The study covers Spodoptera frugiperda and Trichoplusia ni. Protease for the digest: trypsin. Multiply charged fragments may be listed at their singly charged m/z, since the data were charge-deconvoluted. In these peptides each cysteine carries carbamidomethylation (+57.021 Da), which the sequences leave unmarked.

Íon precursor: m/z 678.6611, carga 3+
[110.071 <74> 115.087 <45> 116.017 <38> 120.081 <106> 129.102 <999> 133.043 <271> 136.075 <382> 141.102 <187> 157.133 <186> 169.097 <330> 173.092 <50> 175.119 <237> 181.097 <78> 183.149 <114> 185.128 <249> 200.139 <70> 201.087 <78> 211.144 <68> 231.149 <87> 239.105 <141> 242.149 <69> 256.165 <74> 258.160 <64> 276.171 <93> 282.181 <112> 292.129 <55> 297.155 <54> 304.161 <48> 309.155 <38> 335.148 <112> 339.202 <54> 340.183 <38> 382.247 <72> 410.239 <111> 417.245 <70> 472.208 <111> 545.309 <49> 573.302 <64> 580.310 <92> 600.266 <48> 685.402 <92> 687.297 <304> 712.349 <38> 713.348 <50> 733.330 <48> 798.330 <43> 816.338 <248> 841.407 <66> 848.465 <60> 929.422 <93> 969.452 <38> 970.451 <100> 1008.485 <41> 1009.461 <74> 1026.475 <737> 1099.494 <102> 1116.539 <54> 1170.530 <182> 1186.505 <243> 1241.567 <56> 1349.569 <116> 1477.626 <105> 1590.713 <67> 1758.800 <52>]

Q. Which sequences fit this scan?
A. {"KFPALGAYCPLESQHCR": "near certain, 99%"}

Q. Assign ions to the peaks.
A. y1 = 175.119, y2 = 335.148, y3 = 472.208, y4 = 600.266, y5 = 687.297, y6 = 816.338, y7 = 929.422, y8 = 1026.475, y9 = 1186.505, y10 = 1349.569, y12 = 1477.626, y13 = 1590.713, y15 = 1758.800, b2 = 276.171, b7 = 685.402, b8 = 848.465, b9 = 1008.485, y6-H2O = 798.330, b2-H2O = 258.160, b15-H2O²⁺ = 841.407, int. PA-CO = 141.102, int. AL-CO = 157.133, int. PA = 169.097, int. PL-CO = 183.149, int. AL = 185.128, int. PL = 211.144, int. ALG = 242.149, int. PAL = 282.181, int. GAY = 292.129, int. PALG = 339.202, int. PLE = 340.183, int. PALGA = 410.239, int. PALGAY = 573.302, H immonium = 110.071, F immonium = 120.081, C(cam) immonium = 133.043, Y immonium = 136.075

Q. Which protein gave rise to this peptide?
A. S-adenosylmethionine decarboxylase proenzyme (LOC118271757, A0A9R0ELV4, Spodoptera frugiperda), residues 318 to 334.